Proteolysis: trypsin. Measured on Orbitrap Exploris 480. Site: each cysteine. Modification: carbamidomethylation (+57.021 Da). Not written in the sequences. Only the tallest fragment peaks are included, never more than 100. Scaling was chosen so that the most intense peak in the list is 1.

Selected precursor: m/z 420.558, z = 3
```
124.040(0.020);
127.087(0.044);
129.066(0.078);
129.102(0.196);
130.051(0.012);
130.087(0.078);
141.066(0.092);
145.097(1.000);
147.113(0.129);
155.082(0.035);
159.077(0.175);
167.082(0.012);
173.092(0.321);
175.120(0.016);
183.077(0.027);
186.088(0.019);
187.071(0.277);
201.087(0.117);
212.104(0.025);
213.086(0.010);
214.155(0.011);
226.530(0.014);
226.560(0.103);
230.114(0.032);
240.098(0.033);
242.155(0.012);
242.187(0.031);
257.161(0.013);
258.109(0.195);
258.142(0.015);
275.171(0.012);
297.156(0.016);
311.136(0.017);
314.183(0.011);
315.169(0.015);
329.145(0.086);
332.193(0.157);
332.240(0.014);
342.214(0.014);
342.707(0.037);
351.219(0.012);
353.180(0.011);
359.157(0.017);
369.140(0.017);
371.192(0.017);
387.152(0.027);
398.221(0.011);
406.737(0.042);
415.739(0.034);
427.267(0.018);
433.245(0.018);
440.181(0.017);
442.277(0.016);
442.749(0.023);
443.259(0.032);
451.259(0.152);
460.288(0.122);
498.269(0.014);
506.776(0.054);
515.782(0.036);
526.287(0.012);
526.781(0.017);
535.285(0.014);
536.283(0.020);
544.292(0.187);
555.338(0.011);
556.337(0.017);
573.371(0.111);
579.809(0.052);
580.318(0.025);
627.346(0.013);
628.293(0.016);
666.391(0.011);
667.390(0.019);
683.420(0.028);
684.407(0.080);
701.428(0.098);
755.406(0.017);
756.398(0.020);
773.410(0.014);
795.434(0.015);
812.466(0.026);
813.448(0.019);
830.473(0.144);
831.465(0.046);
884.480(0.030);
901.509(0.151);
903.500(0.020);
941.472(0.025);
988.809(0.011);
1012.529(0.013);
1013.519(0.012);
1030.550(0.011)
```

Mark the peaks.
  129.066 internal AG
  129.102 y1-H2O
  130.087 y1-NH3
  145.097 a2
  147.113 y1
  155.082 b2-H2O
  159.077 internal GE-CO
  173.092 b2
  183.077 internal EA-H2O
  186.088 internal GQ
  187.071 internal GE
  201.087 internal EA
  212.104 b3-H2O
  230.114 b3
  240.098 internal EQ-H2O
  242.187 internal LK
  257.161 y2-H2O
  258.109 internal EQ
  258.142 y2-NH3
  275.171 y2
  311.136 internal AEQ-H2O
  314.183 y3-H2O
  315.169 y3-NH3
  329.145 internal AEQ
  332.193 y3
  342.707 y6-NH3++
  351.219 y6++
  353.180 internal EQL-H2O
  359.157 b4
  371.192 internal EQL
  387.152 internal GEAE
  406.737 y7-H2O++
  415.739 y7++
  427.267 internal QLKG
  442.277 y4-H2O
  442.749 y8-NH3++
  443.259 y4-NH3
  451.259 y8++
  460.288 y4
  506.776 y9-H2O++
  515.782 y9++
  535.285 y10-H2O++
  544.292 y10++
  573.371 y5
  579.809 y11++
  684.407 y6-NH3
  701.428 y6
  812.466 y7-H2O
  813.448 y7-NH3
  830.473 y7
  884.480 y8-NH3
  901.509 y8
  1013.519 y9-NH3
  1030.550 y9

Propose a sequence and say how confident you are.
TAGEAEQLKGQK
Posterior probability: 99%
Competing matches: nothing close

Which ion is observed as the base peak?
The annotation at m/z 145.097 is a2, which stands for the first 2 residues (TA), charge 1+, minus CO.

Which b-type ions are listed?
b2, b3 and b4.

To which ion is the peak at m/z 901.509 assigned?
The peak at m/z 901.509 is the ion y8, which here means the last 8 residues (AEQLKGQK), charge 1+.